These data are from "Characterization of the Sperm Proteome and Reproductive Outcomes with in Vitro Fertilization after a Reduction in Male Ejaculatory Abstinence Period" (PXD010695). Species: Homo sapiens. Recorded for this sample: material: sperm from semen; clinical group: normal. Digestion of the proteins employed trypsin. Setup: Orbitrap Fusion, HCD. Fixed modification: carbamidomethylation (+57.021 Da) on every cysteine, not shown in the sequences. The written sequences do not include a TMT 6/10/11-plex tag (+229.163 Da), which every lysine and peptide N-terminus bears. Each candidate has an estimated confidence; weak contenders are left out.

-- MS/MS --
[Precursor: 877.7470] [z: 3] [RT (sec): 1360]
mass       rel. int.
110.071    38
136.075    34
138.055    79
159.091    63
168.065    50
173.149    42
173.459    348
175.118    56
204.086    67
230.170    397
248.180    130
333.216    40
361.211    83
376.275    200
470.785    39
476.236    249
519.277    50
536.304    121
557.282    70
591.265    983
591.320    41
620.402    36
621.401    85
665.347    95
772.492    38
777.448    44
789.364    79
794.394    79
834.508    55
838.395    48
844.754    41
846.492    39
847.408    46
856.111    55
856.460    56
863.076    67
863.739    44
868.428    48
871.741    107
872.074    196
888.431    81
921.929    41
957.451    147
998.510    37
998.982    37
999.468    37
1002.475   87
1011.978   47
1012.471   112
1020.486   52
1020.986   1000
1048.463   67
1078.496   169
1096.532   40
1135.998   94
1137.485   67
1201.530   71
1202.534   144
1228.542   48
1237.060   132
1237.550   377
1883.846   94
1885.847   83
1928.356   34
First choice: MDDPTVNWSNERYEECK
Probability correct: 0.99
PTMs: only the fixed ones | Monoisotopic mass: 2630.2147 Da | Mass error: +1.7 ppm | Share of listed intensity explained: 63% | Cleavages seen: 12 of 16 | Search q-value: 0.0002 | Protein match: Eukaryotic peptide chain release factor GTP-binding subunit ERF3A (GSPT1, P15170) | Measured neutral mass: 2630.219 Da
What each peak is: 1020.986 = y14 2+, 591.265 = b3, 230.170 = cleaved tag, 476.236 = b2, 376.275 = y1, 872.074 = precursor-NH3 3+, 1078.496 = y15 2+, 957.451 = y5, 536.304 = y2, 1012.471 = y14-NH3 2+, 871.741 = precursor-H2O 3+, 665.347 = y3, 1135.998 = y16 2+, 1002.475 = b7, 361.211 = b1, 888.431 = b6, 794.394 = y4, 789.364 = b5, 557.282 = y6 2+, 1048.463 = b15 2+, 159.091 = imm W, 519.277 = y2-NH3, 1011.978 = y14-H2O 2+, 921.929 = y12 2+, 1096.532 = y6-NH3, 333.216 = a1, 136.075 = imm Y